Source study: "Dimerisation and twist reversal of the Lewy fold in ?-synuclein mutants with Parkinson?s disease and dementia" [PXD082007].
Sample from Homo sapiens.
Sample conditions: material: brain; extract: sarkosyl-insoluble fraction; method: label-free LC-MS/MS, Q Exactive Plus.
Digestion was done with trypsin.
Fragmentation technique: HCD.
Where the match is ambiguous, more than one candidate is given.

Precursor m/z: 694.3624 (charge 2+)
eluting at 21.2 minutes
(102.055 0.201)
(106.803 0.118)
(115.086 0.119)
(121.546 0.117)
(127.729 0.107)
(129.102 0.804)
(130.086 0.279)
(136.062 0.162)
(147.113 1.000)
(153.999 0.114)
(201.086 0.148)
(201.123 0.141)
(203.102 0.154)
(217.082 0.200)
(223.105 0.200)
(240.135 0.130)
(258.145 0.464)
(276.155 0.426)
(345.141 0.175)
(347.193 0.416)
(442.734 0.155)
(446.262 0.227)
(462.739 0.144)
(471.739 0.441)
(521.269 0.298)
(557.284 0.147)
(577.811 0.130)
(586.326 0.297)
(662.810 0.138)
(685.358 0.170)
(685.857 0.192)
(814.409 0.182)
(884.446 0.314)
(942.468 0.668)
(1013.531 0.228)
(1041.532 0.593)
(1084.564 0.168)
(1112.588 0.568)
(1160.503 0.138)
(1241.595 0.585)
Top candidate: SEIERQAQVAEK
Probability correct: 99%
Other possibilities: none
Chemical formula: C57H98N18O22; Calculated monoisotopic mass: 1386.7103 Da; Mass error: -0.0 ppm; Explained intensity: 63%; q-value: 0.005; Protein match: ADP-ribosylation factor GTPase-activating protein 2 (ARFGAP2, Q8N6H7); Residues: 242-253; Protein's organism: Homo sapiens; Precursor neutral mass: 1386.710 Da
Fragment ions: imm. E 102.055, y1-H2O+ 129.102, y1-NH3+ 130.086, y1+ 147.113, internal AE 201.086, b2+ 217.082, y2-H2O+ 258.145, y2+ 276.155, y3+ 347.193, y4+ 446.262, b8++ 471.739, b9++ 521.269, y10-NH3++ 577.811, y10++ 586.326, prec-H2O++ 685.358, prec-NH3++ 685.857, b7+ 814.409, b8+ 942.468, b9+ 1041.532